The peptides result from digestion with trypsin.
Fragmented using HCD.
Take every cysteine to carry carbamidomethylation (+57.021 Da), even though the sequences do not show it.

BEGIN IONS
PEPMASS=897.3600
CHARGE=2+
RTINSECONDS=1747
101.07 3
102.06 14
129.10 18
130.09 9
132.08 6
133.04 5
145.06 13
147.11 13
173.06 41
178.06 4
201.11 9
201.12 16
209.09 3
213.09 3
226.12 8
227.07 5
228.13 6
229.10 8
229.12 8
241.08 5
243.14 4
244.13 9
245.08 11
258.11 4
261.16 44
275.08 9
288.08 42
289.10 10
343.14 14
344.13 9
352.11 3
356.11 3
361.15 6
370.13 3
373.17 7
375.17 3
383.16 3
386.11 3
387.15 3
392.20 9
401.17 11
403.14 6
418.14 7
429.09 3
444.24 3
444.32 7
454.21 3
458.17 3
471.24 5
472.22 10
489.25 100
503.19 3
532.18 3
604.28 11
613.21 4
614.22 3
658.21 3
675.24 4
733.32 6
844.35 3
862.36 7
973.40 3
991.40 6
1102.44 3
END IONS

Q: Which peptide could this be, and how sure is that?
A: (+43.01)-EDLNCQEEEDPMNK [99%]

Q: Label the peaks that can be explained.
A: imm Q (101.07), imm E (102.06), y1-H2O (129.10), y1-NH3 (130.09), imm C(cam) (133.04), a1 (145.06), y1 (147.11), b1 (173.06), internal PM-CO (201.11), internal DL-CO (201.12), internal DP (213.09), internal ED-H2O (227.07), internal LN (228.13), internal PM (229.10), internal DL (229.12), y2-H2O (243.14), y2-NH3 (244.13), internal ED (245.08), internal QE (258.11), y2 (261.16), internal NC (275.08), b2 (288.08), internal CQ (289.10), internal PMN (343.14), internal DPM (344.13), a3 (373.17), y3-NH3 (375.17), b3-H2O (383.16), internal QEE (387.15), y3 (392.20), b3 (401.17), internal NCQ (403.14), internal CQE (418.14), internal DPMN (458.17), y4-H2O (471.24), y4-NH3 (472.22), y4 (489.25), internal DLNC (503.19), internal NCQE (532.18), y5 (604.28), b5-NH3 (658.21), b5 (675.24), y6 (733.32), y7-H2O (844.35), y7 (862.36), y8-H2O (973.40), y8 (991.40), y9-NH3 (1102.44)